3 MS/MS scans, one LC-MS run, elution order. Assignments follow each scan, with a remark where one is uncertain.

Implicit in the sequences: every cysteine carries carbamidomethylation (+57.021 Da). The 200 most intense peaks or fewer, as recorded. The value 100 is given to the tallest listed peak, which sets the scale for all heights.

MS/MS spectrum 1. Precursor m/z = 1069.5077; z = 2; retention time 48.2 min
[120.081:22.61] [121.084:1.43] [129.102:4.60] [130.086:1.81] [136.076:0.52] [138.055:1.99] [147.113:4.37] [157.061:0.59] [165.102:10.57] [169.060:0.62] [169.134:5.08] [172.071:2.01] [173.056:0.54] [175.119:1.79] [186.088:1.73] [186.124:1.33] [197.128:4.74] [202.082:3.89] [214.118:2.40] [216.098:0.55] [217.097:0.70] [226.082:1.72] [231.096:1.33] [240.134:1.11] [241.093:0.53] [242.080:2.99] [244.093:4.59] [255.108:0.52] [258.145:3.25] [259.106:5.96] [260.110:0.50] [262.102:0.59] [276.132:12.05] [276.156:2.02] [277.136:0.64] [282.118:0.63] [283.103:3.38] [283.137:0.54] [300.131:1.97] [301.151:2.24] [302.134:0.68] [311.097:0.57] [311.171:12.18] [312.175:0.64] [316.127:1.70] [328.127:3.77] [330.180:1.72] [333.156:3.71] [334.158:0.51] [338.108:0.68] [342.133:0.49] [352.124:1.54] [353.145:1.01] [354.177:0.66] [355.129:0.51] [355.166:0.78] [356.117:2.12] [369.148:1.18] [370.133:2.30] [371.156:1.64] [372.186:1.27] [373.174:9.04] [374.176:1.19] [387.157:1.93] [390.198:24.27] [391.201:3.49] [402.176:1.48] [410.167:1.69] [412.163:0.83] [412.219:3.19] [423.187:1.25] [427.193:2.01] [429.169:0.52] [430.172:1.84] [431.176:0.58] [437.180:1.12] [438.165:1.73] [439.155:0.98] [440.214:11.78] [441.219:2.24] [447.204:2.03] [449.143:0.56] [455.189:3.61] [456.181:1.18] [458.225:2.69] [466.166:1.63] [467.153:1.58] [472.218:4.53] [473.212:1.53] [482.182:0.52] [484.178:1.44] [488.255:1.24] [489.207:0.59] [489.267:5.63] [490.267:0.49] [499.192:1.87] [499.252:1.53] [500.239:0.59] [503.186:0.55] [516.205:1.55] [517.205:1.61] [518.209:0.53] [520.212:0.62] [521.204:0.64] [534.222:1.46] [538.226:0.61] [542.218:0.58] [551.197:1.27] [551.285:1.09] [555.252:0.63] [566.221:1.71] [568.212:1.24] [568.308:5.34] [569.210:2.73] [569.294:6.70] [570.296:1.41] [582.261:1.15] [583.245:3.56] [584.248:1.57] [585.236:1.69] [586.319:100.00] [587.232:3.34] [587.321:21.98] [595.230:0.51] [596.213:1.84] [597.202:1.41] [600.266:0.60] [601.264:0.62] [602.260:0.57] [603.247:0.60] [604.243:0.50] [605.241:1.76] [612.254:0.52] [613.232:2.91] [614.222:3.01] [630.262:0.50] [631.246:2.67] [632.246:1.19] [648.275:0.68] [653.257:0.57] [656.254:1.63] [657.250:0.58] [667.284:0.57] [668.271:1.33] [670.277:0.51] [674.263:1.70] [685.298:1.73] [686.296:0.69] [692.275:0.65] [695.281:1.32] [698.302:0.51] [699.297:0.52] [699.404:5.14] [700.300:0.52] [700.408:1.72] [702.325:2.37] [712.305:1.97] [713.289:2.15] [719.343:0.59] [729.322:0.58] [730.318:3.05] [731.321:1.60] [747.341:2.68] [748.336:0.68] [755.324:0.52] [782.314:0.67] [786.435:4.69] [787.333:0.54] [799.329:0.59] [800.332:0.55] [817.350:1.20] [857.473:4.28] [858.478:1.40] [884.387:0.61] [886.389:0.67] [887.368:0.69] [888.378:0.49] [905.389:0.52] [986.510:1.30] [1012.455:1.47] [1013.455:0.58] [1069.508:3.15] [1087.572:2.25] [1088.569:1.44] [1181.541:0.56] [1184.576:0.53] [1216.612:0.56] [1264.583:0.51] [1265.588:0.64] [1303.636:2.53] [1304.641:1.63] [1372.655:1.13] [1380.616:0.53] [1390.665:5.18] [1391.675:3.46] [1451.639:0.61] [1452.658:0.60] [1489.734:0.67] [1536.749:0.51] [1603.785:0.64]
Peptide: FQGNSNVSSETEASIPVNEK picked at isotope +1 (prob. 99%)
Peak identities:
  586.32 y5
  390.20 y3
  120.08 imm F
  587.32 y5 M+1
  311.17 int PVN
  276.13 b2
  440.21 int PVNE
  373.17 y3-NH3
  569.29 y5-NH3
  259.11 b2-NH3
  489.27 y4
  568.31 y5-H2O
  1390.67 y13
  699.40 y6
  169.13 int PV-CO
  197.13 int PV
  786.44 y7
  129.10 y1-H2O
  244.09 int NE
  147.11 y1
  857.47 y8
  202.08 int NS
  333.16 b3
  391.20 y3 M+1
  1391.68 y13 M+1
  258.15 y2-H2O
  730.32 b7-NH3
  747.34 b7
  631.25 b6-NH3
  1303.64 y12
  214.12 int NV
  1087.57 y10
  301.15 int SNV
  441.22 int PVNE M+1
  276.16 y2
  172.07 int GN
  300.13 int QGN
  430.17 b4-NH3
  130.09 y1-NH3
  186.09 int QG
  226.08 int NE-H2O
  700.41 y6 M+1
  316.13 b3-NH3
  1304.64 y12 M+1
  517.21 b5-NH3
  731.32 b7-NH3 M+1
  1088.57 y10 M+1
  121.08 imm F M+1
  570.30 y5-NH3 M+1
  858.48 y8 M+1
  231.10 int ET
  186.12 int NV-CO
  986.51 y9
  372.19 y3-H2O
  817.35 b8-NH3
  374.18 y3-NH3 M+1
  632.25 b6-NH3 M+1
  1372.66 y13-H2O
  302.13 int TEA
  648.28 b6
  1489.73 y14
  1603.79 y15
  277.14 b2 M+1
  312.18 int PVN M+1
  719.34 a7
  431.18 int ETEA
  1216.61 y11
  216.10 int NE-CO
  518.21 b5-NH3 M+1
  334.16 b3 M+1
  630.26 b6-H2O
  260.11 b2-NH3 M+1
  490.27 y4 M+1

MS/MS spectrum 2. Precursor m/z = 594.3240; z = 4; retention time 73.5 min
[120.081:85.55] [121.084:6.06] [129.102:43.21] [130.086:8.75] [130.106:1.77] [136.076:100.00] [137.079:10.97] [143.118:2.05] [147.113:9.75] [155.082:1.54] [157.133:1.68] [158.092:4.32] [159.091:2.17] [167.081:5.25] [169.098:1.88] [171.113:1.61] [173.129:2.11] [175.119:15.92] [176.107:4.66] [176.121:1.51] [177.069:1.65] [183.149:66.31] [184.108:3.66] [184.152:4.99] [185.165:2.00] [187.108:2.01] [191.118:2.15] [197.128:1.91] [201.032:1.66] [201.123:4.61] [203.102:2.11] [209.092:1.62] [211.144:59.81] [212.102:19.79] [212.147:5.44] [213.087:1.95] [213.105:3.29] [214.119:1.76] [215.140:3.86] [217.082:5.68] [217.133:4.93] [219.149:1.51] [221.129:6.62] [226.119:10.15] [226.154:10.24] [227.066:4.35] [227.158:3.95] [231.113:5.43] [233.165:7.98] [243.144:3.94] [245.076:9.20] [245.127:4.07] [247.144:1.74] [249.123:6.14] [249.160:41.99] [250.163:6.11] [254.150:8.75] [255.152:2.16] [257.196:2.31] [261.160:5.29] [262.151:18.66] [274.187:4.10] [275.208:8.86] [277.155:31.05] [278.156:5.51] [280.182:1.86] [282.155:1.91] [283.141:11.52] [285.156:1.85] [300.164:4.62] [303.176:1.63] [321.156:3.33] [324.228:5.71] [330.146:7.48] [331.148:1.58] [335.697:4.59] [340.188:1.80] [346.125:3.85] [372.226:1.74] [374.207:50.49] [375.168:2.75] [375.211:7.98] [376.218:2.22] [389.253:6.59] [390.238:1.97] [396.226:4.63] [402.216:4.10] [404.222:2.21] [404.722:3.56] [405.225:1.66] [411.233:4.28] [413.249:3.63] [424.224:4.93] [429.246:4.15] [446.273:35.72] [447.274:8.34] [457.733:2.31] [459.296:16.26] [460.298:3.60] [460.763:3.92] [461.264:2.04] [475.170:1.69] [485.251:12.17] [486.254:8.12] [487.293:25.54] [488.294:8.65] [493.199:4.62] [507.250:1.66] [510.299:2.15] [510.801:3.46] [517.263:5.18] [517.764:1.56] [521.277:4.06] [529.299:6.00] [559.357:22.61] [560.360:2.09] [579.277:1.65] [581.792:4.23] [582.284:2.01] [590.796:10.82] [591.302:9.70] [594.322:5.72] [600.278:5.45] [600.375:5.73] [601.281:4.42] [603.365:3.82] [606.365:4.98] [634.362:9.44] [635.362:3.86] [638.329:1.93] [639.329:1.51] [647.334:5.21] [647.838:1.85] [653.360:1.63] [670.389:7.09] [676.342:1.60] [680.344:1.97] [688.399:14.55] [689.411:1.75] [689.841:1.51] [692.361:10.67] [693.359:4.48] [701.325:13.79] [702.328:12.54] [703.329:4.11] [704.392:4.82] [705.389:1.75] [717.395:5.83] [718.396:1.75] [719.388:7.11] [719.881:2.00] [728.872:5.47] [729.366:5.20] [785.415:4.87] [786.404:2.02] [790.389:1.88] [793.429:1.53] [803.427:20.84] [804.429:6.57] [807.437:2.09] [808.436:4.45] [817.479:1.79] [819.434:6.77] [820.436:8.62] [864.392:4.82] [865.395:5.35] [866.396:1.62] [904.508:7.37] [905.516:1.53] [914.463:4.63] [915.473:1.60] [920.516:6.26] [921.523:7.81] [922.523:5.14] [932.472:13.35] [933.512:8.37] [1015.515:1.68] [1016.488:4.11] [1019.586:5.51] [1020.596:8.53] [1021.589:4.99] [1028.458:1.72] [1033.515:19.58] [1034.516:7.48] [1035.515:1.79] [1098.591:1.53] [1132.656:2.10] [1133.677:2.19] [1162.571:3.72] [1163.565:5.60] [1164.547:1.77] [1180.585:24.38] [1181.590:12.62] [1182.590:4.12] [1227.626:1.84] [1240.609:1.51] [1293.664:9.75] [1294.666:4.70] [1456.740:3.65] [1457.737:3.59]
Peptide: KTADIYPFPIEGHSIILTDSR picked at isotope +1 (prob. 70%)
Peak identities:
  136.08 imm Y
  120.08 imm F
  374.21 int IYP
  262.15 y2
  175.12 y1
  137.08 imm Y M+1
  692.36 b6
  375.21 int IYP M+1
  904.51 y8
  719.39 y13(2+)
  121.08 imm F M+1
  529.30 b5
  704.39 y6
  914.46 y16-NH3(2+)
  693.36 b6 M+1
  158.09 y1-NH3
  245.13 y2-NH3
  521.28 int IYPF
  376.22 int IYP M+2
  638.33 b11(2+)
  1227.63 y11
  340.19 int PIE
  817.48 y7
  705.39 y6 M+1
  1015.52 b9-H2O
  905.52 y8 M+1
  1098.59 y10
  176.12 y1 M+1

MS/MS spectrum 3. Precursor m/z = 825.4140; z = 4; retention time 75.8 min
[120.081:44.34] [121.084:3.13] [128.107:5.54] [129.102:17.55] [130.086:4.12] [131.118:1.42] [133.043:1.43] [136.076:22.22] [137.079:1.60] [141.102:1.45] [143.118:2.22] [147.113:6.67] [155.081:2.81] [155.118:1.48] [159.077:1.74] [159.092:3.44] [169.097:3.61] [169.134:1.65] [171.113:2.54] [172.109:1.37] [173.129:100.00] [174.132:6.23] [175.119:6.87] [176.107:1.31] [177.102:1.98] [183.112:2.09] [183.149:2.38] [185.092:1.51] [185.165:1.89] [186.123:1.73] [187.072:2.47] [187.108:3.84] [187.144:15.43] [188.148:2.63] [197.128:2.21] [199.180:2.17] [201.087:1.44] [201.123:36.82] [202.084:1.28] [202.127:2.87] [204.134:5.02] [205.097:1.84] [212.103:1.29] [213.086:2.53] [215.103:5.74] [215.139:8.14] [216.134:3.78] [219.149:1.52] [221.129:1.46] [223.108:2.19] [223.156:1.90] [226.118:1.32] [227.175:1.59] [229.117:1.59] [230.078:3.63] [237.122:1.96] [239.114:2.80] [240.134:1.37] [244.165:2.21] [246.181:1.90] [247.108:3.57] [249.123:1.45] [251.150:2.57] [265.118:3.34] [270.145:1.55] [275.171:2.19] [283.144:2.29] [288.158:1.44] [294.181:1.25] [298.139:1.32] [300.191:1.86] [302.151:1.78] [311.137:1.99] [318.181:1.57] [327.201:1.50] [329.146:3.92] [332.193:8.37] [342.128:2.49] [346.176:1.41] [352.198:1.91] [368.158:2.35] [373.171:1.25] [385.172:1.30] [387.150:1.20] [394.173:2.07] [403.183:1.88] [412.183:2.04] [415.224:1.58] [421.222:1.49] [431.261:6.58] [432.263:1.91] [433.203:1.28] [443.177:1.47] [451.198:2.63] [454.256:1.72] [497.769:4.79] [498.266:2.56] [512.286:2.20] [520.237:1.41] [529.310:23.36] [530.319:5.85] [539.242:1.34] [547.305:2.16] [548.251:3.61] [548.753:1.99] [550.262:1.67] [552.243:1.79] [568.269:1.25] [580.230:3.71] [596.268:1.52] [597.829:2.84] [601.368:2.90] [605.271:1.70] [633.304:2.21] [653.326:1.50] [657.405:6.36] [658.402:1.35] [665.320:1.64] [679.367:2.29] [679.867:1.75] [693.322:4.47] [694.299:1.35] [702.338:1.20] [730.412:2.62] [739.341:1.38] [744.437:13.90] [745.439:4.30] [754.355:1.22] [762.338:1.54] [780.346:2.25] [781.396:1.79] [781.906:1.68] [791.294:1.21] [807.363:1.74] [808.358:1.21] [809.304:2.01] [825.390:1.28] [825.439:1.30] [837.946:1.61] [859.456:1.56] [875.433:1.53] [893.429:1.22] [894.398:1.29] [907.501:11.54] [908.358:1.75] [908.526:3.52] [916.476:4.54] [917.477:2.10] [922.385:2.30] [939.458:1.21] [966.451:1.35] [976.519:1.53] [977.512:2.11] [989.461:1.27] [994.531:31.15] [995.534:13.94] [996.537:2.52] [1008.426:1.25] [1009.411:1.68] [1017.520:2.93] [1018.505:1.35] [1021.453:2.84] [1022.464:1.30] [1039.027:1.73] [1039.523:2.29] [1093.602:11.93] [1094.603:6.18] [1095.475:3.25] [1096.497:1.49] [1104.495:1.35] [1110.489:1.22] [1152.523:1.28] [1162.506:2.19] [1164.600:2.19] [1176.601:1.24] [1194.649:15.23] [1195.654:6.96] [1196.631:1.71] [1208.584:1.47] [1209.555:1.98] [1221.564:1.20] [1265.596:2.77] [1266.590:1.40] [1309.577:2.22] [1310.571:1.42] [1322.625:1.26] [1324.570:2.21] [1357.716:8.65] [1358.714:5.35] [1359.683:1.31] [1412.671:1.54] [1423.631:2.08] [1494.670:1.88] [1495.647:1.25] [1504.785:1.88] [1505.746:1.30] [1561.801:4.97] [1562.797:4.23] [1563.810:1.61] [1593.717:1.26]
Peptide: SIVDNPDETHISISDIGFYTVSYSKPSGIR picked at isotope +1 (prob. 85%)
Peak identities:
  173.13 a2
  120.08 imm F
  201.12 b2
  994.53 y9
  529.31 y5
  136.08 imm Y
  1194.65 y11
  995.53 y9 M+1
  744.44 y7
  1093.60 y10
  907.50 y8
  1357.72 y12
  1195.65 y11 M+1
  175.12 y1
  657.41 y6
  174.13 a2 M+1
  1094.60 y10 M+1
  530.32 y5 M+1
  215.10 int VD
  1358.71 y12 M+1
  1561.80 y14
  497.77 y9(2+)
  693.32 int PDETHI
  745.44 y7 M+1
  1562.80 y14 M+1
  329.15 int VDN
  187.11 int VS
  216.13 int SK
  230.08 int DN
  169.10 int VS-H2O
  247.11 int YT-H2O
  265.12 int YT
  121.08 imm F M+1
  202.13 b2 M+1
  597.83 y11(2+)
  239.11 int TH
  251.15 int HI
  171.11 int IG
  213.09 int PD
  996.54 y9 M+2
  342.13 int PDE
  368.16 int ETH
  679.37 y12(2+)
  283.14 int FY-CO
  1039.52 y19(2+) M+1
  143.12 int IG-CO
  512.29 y5-NH3
  547.31 y10(2+)
  977.51 y9-NH3
  183.11 b2-H2O
  311.14 int FY
  177.10 int GF-CO
  237.12 int YT-CO
  352.20 int THI
  223.16 int HI-CO
  1504.79 y13
  403.18 int SISD
  300.19 b3
  205.10 int GF
  679.87 y12(2+) M+1
  1039.03 y19(2+)
  454.26 y8(2+)
  1563.81 y14 M+2
  837.95 y15(2+)
  137.08 imm Y M+1
  229.12 int DI
  415.22 b4
  318.18 int IGF
  270.15 int SIS-H2O
  976.52 y9-H2O
  185.09 int PS
  443.18 int PDET
  288.16 int SIS
  212.10 int NP
  202.08 int DN-CO
  373.17 int SDIG
  702.34 b13-H2O(2+)
  1221.56 b11

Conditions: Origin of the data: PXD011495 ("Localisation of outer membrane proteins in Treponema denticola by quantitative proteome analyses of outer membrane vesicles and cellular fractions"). The specimen is from Treponema denticola ATCC 35405. Conditions of this sample: strain: ATCC 35405. The proteins had been digested by trypsin. Acquisition instrument: Q Exactive.